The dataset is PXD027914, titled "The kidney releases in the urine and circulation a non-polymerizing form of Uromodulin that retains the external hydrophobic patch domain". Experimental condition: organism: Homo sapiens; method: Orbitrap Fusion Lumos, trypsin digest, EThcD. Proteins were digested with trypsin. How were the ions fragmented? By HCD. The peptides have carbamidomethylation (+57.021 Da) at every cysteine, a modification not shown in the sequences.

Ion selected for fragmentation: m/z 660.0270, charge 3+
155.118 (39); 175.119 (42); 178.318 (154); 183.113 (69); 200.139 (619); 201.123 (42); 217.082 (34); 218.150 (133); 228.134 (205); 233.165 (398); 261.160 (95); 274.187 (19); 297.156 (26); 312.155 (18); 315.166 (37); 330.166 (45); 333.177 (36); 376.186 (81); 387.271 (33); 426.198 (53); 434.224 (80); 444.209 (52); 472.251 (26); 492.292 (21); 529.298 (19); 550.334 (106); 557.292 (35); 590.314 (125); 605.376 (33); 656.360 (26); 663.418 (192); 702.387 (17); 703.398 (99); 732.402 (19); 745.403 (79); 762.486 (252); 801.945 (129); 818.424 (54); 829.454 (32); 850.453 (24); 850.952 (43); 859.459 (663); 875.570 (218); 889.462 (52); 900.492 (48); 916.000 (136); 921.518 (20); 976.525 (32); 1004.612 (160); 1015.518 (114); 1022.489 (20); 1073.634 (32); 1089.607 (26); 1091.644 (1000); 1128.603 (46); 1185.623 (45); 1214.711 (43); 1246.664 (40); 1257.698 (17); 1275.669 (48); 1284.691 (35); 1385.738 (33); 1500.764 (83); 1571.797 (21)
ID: FLDLSRPFLADLGVTDAK
Est. probability: 99%
Formula: C91H144N22O27; Precursor error: +1.0 ppm; Bonds covered: 14 of 17; Observed mass: 1977.059 Da; Order not fixed by the main ion series: S5-R6, G13-V14, A17-K18
Annotated peaks: 218.15 = y2 | 333.18 = y3 | 434.22 = y4 | 590.31 = y6 | 703.40 = y7 | 818.42 = y8 | 889.46 = y9 | 1246.66 = y12 | 745.40 = y14++ | 801.95 = y15++ | 859.46 = y16++ | 916.00 = y17++ | 261.16 = b2 | 376.19 = b3 | 732.40 = b6 | 829.45 = b7 | 976.53 = b8 | 1089.61 = b9 | 1275.67 = b11 | 200.14 = y2-H2O | 201.12 = y2-NH3 | 315.17 = y3-H2O | 1385.74 = y13-NH3 | 850.45 = y16-H2O++ | 850.95 = y16-NH3++ | 233.17 = a2 | 472.25 = internal DLSR
Another precursor seems to contribute: NISELVIYLVR, 2+, precursor 659.89. Ions: 175.12 = y1 | 228.13 = b2 | 274.19 = y2 | 387.27 = y3 | 444.21 = b4 | 550.33 = y4 | 557.29 = b5 | 656.36 = b6 | 663.42 = y5 | 762.49 = y6 | 875.57 = y7 | 1004.61 = y8 | 1091.64 = y9